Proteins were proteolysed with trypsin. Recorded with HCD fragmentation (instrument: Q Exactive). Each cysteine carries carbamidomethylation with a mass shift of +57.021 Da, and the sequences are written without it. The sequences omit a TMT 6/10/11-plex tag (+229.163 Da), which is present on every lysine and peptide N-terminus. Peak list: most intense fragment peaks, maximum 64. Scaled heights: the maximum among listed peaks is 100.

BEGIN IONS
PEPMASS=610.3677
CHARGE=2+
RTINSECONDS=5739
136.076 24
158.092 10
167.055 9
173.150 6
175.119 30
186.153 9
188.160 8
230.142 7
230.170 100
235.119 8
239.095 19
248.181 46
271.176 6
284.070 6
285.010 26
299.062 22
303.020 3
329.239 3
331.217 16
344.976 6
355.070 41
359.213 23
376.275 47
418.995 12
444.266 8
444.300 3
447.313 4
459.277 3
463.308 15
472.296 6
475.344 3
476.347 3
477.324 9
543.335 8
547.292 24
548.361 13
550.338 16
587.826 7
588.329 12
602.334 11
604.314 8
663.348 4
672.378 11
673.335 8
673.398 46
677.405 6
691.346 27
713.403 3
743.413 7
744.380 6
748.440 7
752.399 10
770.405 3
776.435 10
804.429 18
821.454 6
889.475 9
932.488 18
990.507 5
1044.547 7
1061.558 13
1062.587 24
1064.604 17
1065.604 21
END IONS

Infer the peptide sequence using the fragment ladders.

The precursor ion (m/z 610.3677, charge 2+) has a neutral mass of 1218.721 Da.

y series, read from the C-terminus, beginning at water plus a proton (19.018):
y1 376.275: +357.257 = K(+229.16)
y2 477.324: +101.049 = T
y3 548.361: +71.037 = A
y4 677.405: +129.044 = E
y5 748.440: +71.035 = A
From the end of the y ladder to the whole peptide (MH+): 471.29 = tentatively E + L/I, after taking off the terminal +229.16, order unknown

b series, read from the N-terminus, starting from a proton (1.007):
b1 359.213: +358.206 = E with the terminal +229.16
b2 472.296: +113.083 = L/I
b3 543.335: +71.039 = A
b4 672.378: +129.043 = E
b5 743.413: +71.035 = A
The last b ion falls 458.30 short of MH+ minus water, which corresponds to tentatively K(+229.16) + T, order unknown

The spectrum is assigned to ELAEATK, calculated mass 1218.723 Da. The mass differences alone cannot distinguish L from I.

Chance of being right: 99%
Marked peaks:
m/z 230.170: whole tag
m/z 331.217: a1
m/z 359.213: b1
m/z 376.275: y1
m/z 444.300: a2
m/z 472.296: b2
m/z 477.324: y2
m/z 543.335: b3
m/z 548.361: y3
m/z 672.378: b4
m/z 677.405: y4
m/z 743.413: b5
m/z 748.440: y5